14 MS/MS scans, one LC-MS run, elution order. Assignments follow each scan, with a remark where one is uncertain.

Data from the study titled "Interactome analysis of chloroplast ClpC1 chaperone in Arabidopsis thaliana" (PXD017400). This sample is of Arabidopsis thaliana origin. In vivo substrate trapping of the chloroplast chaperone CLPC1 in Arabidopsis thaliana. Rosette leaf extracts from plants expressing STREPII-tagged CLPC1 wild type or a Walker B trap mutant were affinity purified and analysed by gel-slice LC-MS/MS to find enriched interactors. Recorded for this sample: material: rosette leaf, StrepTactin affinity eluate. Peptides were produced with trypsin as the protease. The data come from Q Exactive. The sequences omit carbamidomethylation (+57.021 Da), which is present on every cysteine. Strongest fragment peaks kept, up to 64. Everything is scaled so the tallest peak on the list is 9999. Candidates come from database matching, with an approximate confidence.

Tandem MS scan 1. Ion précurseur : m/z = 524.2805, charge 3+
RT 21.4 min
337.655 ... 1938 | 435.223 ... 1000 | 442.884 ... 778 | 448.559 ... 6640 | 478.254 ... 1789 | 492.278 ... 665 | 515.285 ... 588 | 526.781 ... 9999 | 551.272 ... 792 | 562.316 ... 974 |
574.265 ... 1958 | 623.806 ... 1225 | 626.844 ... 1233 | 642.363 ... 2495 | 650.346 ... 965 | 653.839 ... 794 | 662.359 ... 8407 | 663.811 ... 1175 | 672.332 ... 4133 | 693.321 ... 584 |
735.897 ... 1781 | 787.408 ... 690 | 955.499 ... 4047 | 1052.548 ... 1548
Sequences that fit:
- LIEYPPAHVSTSTR, 90%
PTMs: none
Formula: C70H111N19O22
Peak labels: 478.254 y9++ | 526.781 y10++ | 551.272 y5 | 650.346 y6 | 787.408 y7 | 955.499 y9 | 1052.548 y10

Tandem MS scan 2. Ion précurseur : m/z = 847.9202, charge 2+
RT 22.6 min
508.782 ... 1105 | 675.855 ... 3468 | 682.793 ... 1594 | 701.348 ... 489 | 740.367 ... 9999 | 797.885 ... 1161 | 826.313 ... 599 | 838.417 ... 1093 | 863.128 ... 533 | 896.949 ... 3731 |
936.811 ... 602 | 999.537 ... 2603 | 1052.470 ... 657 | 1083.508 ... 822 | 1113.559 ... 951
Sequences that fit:
- QQQQVQNTPNQPER, 60%
Peak labels: 740.367 b6 | 1083.508 y9

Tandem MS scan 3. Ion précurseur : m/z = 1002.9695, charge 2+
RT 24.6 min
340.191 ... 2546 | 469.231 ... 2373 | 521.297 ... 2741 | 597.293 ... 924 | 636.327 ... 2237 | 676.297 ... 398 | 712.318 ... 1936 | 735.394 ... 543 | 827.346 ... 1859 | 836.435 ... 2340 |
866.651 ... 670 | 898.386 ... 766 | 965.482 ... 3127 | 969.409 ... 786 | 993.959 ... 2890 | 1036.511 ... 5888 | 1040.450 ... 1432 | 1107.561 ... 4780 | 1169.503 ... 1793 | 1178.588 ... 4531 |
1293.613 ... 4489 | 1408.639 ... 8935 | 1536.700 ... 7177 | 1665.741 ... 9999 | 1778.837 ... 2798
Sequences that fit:
- PEIEQDDAAAETVDSSTVK, 99%
PTMs: none
Formula: C82H133N21O37
Peak labels: 340.191 b3 | 469.231 b4 | 521.297 y5 | 597.293 b5 | 636.327 y6 | 712.318 b6 | 735.394 y7 | 827.346 b7 | 836.435 y8 | 898.386 b8 | 965.482 y9 | 969.409 b9 | 993.959 prec-H2O++ | 1036.511 y10 | 1040.450 b10 | 1107.561 y11 | 1169.503 b11 | 1178.588 y12 | 1293.613 y13 | 1408.639 y14 | 1536.700 y15 | 1665.741 y16 | 1778.837 y17

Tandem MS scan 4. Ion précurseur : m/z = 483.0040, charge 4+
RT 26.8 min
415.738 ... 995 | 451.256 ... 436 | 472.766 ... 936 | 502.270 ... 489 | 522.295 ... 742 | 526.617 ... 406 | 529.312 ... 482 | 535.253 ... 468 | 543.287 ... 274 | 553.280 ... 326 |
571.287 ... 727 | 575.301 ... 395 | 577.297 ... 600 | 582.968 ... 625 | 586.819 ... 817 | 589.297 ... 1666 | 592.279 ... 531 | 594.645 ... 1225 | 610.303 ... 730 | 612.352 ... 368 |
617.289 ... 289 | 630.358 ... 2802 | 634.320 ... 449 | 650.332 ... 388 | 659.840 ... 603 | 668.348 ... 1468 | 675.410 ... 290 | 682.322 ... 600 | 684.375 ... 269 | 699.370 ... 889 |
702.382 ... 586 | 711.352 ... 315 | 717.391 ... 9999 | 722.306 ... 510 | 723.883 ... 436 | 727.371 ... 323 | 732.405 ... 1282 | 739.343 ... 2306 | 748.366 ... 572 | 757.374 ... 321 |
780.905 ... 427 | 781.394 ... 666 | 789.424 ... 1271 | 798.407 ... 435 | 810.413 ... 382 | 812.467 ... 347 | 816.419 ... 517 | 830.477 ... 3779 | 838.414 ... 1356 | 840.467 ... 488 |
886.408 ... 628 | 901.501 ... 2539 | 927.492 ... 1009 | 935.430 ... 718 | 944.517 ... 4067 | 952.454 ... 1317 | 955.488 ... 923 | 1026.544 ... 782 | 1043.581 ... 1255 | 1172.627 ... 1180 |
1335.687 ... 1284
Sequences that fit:
- FGFNKYEVNLSTRPEK, 99%
PTMs: none
Formula: C88H133N23O26
Peak labels: 415.738 y7++ | 472.766 y8++ | 522.295 y9++ | 526.617 y13+++ | 529.312 y4 | 535.253 int NKYE | 553.280 int FNKY | 586.819 y10++ | 594.645 y15+++ | 612.352 y5-H2O | 630.358 y5 | 650.332 b11++ | 659.840 y11-NH3++ | 668.348 y11++ | 699.370 y6-H2O | 717.391 y6 | 723.883 y12-NH3++ | 732.405 y12++ | 739.343 b6-H2O | 757.374 b6 | 780.905 y13-NH3++ | 789.424 y13++ | 812.467 y7-H2O | 830.477 y7 | 886.408 b7 | 927.492 y8-NH3 | 944.517 y8 | 1026.544 y9-NH3 | 1043.581 y9 | 1172.627 y10 | 1335.687 y11

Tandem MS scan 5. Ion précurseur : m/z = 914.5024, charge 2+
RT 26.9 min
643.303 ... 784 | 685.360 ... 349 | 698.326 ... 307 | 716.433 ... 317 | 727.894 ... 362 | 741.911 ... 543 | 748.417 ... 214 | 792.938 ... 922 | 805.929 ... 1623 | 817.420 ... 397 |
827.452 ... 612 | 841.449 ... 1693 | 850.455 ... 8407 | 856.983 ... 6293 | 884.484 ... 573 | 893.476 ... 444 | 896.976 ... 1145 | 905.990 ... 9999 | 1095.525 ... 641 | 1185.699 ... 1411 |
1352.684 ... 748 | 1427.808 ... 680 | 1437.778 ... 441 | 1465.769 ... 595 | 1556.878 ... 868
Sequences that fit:
- DREIELRAEVSAIQAK, 99%
PTMs: none
Formula: C77H134N24O27
Protein: Chaperone protein ClpC1, chloroplastic (CLPC1, Q9FI56)
Protein positions: 538-553
Peak labels: 643.303 b5 | 685.360 b12++ | 716.433 y7 | 741.911 b13++ | 805.929 b14++ | 827.452 y8-H2O | 841.449 b15++ | 856.983 y15++ | 905.990 prec-NH3++ | 1095.525 b9-NH3 | 1185.699 y11 | 1352.684 b12-NH3 | 1427.808 y13 | 1465.769 b13-NH3 | 1556.878 y14

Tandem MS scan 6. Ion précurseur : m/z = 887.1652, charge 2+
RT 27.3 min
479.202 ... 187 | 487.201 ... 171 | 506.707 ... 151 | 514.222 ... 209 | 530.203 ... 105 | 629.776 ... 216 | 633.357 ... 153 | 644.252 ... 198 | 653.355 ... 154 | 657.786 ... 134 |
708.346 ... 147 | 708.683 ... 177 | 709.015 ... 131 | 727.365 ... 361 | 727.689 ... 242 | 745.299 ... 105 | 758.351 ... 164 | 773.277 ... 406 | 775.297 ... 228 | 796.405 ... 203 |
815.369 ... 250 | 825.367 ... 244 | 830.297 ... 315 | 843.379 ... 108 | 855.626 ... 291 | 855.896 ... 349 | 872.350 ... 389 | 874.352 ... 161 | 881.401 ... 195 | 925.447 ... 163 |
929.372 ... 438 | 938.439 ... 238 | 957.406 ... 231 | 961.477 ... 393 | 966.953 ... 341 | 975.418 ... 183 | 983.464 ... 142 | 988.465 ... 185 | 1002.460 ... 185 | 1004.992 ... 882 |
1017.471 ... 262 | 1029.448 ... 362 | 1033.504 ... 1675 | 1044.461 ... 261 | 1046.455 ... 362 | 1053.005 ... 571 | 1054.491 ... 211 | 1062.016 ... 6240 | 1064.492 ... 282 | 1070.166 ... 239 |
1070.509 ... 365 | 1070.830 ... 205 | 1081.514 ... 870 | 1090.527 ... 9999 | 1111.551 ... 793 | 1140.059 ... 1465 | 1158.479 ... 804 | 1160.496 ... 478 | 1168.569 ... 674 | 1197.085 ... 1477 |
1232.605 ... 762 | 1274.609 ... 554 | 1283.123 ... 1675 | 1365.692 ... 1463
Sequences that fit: none found

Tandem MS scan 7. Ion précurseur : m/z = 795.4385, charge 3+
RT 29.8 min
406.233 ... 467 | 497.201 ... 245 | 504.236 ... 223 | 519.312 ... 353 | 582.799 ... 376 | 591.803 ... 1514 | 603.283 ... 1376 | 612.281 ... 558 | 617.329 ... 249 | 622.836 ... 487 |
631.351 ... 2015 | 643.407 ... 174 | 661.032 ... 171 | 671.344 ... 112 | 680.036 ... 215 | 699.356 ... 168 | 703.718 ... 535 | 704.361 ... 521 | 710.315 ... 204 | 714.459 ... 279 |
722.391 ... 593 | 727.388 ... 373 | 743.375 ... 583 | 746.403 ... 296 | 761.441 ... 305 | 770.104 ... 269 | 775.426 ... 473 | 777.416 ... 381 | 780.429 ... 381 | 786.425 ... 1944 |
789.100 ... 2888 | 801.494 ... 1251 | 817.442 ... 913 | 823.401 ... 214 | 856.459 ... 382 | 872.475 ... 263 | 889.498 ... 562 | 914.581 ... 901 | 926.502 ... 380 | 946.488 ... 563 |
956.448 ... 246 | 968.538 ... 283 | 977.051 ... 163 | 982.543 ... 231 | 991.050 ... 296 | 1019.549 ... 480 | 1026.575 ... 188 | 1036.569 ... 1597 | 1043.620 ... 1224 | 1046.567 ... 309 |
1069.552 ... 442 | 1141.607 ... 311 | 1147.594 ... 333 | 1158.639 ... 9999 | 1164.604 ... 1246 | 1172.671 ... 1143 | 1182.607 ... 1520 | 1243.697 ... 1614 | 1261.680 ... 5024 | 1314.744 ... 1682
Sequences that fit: unassigned

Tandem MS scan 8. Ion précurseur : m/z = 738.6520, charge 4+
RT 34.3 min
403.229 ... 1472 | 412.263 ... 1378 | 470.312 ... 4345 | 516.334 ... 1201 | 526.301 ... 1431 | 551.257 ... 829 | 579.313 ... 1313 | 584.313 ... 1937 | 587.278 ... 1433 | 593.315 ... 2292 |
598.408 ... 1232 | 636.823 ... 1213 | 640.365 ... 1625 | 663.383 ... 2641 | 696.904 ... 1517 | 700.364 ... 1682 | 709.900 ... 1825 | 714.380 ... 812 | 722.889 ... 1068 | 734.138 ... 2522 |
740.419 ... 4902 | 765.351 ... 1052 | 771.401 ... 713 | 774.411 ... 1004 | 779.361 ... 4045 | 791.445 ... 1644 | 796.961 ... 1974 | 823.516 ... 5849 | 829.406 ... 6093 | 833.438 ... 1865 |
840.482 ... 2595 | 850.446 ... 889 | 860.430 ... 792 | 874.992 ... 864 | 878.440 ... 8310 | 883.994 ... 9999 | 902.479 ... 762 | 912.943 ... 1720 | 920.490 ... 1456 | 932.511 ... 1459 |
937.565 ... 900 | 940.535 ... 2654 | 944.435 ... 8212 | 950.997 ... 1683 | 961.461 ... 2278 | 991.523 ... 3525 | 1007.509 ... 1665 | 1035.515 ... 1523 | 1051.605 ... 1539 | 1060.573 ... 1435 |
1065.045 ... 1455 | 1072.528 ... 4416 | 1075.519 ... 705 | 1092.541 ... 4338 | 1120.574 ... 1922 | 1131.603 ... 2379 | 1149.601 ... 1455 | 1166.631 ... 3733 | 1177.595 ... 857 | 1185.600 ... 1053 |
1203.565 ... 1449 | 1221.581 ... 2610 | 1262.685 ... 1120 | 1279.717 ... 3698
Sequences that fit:
- DTRVDLEDKISSLSILDNNPQKPVVR, 99%
PTMs: none
Formula: C126H215N37O44
Peak labels: 412.263 y7++ | 470.312 y4 | 526.301 y9++ | 584.313 b10-H2O++ | 587.278 b5 | 593.315 b10++ | 598.408 y5 | 636.823 b11++ | 640.365 y11++ | 696.904 y12++ | 700.364 b6 | 709.900 y25++++ | 740.419 y13++ | 771.401 b14-H2O++ | 796.961 y14++ | 823.516 y7 | 829.406 b7 | 840.482 y15++ | 874.992 y16-H2O++ | 883.994 y16++ | 937.565 y8 | 940.535 y17++ | 944.435 b8 | 950.997 b17++ | 1051.605 y9 | 1065.045 b19++ | 1072.528 b9 | 1149.601 y10-NH3 | 1166.631 y10 | 1177.595 b21++ | 1185.600 b10 | 1262.685 y11-NH3 | 1279.717 y11

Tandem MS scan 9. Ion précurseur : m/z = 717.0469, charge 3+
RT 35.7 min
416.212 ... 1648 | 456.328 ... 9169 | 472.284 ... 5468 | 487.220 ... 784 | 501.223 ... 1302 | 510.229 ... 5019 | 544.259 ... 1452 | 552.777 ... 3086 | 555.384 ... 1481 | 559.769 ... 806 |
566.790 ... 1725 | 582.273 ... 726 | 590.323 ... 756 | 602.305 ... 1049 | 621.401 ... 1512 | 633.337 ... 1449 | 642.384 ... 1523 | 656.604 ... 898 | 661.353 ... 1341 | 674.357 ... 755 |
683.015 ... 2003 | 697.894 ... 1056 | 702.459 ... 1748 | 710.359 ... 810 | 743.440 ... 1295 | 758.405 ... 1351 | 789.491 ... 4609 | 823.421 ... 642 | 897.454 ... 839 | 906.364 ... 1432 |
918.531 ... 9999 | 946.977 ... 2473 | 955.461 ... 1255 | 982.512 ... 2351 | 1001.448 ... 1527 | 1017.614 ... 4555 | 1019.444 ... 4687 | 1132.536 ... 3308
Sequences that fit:
- IGSQM[Oxidation]KENDLVESFVPLVK, 90%
PTMs: oxidation on M5
Formula: C95H157N23O31S
Protein: Serine/threonine-protein phosphatase 2A 65 kDa regulatory subunit A alpha isoform (PP2AA1, Q38845)
Protein positions: 113-131
Peak labels: 487.220 int KEND | 501.223 b9-H2O++ | 510.229 b9++ | 555.384 y5 | 702.459 y6 | 789.491 y7 | 918.531 y8 | 1001.448 b9-H2O | 1017.614 y9 | 1019.444 b9 | 1132.536 b10

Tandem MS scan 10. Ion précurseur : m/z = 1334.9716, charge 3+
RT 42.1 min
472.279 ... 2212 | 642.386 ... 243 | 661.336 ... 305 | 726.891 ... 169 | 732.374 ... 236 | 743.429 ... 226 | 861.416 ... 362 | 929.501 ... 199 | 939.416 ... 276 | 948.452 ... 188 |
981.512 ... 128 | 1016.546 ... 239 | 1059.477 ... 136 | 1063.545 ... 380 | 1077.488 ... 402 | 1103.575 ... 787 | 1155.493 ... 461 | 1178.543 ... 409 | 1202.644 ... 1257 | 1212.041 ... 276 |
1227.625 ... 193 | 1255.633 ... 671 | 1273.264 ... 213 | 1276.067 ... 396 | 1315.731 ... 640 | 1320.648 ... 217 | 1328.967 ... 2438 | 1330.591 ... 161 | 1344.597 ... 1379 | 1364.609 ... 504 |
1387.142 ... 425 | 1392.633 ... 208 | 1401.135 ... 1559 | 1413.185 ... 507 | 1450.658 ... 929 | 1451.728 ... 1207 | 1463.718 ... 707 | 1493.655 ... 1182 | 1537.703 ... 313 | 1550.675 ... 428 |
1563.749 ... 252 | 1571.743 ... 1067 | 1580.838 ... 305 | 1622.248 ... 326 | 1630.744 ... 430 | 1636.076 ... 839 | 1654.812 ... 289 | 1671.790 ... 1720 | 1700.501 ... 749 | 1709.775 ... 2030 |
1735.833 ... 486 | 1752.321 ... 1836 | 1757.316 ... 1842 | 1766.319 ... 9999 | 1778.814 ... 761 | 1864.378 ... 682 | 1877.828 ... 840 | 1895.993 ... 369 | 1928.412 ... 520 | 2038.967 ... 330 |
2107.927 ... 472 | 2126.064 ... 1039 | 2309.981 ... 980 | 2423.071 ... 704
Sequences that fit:
- GKEMSKAESETGEEGPMVTESDIQHIVSSWTGIPVEK, 99%
PTMs: none
Formula: C170H272N44O63S2
Protein: Chaperone protein ClpC1, chloroplastic (CLPC1, Q9FI56)
Protein positions: 554-590
Peak labels: 472.279 y4 | 642.386 y6 | 661.336 b6 | 726.891 y13++ | 732.374 b7 | 743.429 y7 | 861.416 b8 | 929.501 y8 | 939.416 b18++ | 948.452 b9 | 1016.546 y9 | 1059.477 b10-H2O | 1063.545 y19++ | 1077.488 b10 | 1103.575 y10 | 1155.493 b22++ | 1178.543 b11 | 1202.644 y11 | 1212.041 b23++ | 1255.633 y23++ | 1273.264 y35+++ | 1276.067 b24++ | 1315.731 y12 | 1328.967 prec-H2O+++ | 1344.597 b25++ | 1364.609 b13 | 1392.633 b26-NH3++ | 1401.135 b26++ | 1413.185 y26++ | 1450.658 b27++ | 1463.718 y27++ | 1493.655 b14 | 1537.703 b29++ | 1550.675 b15 | 1571.743 y29++ | 1580.838 y14 | 1622.248 b30-NH3++ | 1630.744 b30++ | 1671.790 y31++ | 1709.775 b32++ | 1735.833 y32++ | 1757.316 b33-H2O++ | 1766.319 b33++ | 1864.378 b35++ | 1877.828 b18 | 1895.993 y17 | 2107.927 b20 | 2126.064 y19 | 2309.981 b22 | 2423.071 b23

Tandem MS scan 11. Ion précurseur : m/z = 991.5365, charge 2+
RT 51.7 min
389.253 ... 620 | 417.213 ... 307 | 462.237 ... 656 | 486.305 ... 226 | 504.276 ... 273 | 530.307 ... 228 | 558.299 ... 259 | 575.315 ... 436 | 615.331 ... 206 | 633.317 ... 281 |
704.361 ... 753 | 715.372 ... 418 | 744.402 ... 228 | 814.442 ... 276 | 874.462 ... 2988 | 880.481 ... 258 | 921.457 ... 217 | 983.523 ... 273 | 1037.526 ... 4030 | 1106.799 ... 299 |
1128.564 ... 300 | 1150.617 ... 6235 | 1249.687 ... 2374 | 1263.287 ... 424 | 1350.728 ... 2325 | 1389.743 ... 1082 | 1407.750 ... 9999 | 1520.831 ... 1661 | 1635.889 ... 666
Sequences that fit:
- AIYNLGTVLYGLAEDTLR, 99%
PTMs: none
Formula: C90H144N22O28
Peak labels: 389.253 y3 | 462.237 b4 | 504.276 y4 | 558.299 b5-NH3 | 575.315 b5 | 633.317 y5 | 704.361 y6 | 715.372 b7-H2O | 814.442 b8-H2O | 874.462 y8 | 1037.526 y9 | 1150.617 y10 | 1249.687 y11 | 1350.728 y12 | 1389.743 y13-H2O | 1407.750 y13 | 1520.831 y14

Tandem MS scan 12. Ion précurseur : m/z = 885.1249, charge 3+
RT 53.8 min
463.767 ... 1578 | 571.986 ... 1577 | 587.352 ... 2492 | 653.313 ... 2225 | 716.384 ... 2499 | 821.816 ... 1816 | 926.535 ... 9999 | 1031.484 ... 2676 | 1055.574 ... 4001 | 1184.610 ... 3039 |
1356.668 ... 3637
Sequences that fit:
- LAGSNEGIGSLIEDLEEPLEAVELR, 90%
PTMs: none
Formula: C114H189N29O43
Peak labels: 463.767 y8++ | 587.352 y5 | 716.384 y6 | 926.535 y8 | 1055.574 y9 | 1184.610 y10 | 1356.668 b14

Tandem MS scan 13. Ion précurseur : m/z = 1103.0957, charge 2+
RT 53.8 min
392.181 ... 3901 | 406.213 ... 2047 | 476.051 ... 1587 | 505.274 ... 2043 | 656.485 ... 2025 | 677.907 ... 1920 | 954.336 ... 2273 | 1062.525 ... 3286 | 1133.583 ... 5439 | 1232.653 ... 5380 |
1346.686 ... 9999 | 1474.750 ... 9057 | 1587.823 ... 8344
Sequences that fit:
- LYDLLLQNVADLSDLISSGR, 90%
PTMs: none
Formula: C97H161N25O33
Peak labels: 392.181 b3 | 505.274 b4 | 1062.525 y10 | 1133.583 y11 | 1232.653 y12 | 1346.686 y13 | 1474.750 y14 | 1587.823 y15

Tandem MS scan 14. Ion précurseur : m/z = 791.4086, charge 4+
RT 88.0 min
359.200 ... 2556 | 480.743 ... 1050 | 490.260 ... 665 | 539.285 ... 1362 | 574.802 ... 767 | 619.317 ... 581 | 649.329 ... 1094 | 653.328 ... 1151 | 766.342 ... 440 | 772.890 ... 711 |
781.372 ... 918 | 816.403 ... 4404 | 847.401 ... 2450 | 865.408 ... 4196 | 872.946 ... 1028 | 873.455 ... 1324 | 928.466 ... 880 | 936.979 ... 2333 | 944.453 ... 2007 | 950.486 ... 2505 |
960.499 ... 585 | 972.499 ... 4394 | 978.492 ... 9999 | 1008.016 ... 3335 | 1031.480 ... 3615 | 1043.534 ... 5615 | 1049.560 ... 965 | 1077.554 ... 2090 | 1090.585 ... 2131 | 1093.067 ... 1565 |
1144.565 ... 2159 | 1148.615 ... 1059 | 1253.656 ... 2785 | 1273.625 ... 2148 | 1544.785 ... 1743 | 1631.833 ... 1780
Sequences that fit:
- LRYTDESLVAAAQLSYQYISDRFLPDK, 99%
PTMs: none
Formula: C143H220N36O45
Protein: Chaperone protein ClpC1, chloroplastic (CLPC1, Q9FI56)
Protein positions: 458-484
Peak labels: 359.200 y3 | 480.743 b8-H2O++ | 539.285 b9++ | 574.802 b10++ | 649.329 b5 | 772.890 y12++ | 816.403 y13++ | 847.401 b7-H2O | 865.408 b7 | 872.946 y14++ | 873.455 y7-NH3 | 928.466 y15-NH3++ | 936.979 y15++ | 972.499 y16++ | 978.492 b8 | 1008.016 y17++ | 1043.534 y18++ | 1049.560 a9 | 1077.554 b9 | 1090.585 y9 | 1093.067 y19++ | 1148.615 b10 | 1253.656 y10 | 1273.625 b12-NH3 | 1544.785 y12 | 1631.833 y13